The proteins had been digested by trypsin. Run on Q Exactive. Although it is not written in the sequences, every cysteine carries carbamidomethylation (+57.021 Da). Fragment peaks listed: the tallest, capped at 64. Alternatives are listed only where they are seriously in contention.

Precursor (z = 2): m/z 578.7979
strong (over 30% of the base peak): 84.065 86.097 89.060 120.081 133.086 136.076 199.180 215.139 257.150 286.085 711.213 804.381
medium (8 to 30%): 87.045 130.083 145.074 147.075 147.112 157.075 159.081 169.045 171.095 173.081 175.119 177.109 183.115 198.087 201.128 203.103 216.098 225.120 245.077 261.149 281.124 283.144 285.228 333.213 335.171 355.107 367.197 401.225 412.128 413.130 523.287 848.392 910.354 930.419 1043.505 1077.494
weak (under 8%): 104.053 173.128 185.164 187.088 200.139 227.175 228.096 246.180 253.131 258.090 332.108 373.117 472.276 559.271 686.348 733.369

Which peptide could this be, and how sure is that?
ILDEYGVGYK
Probability correct: 99%

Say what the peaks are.
imm. L/I 86.097, imm. Y 136.076, y1 147.112, a2 199.180, b2 227.175, y3 367.197, y5 523.287, y6 686.348, y8 930.419, y9 1043.505

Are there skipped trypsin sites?
Zero missed sites.

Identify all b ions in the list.
b2.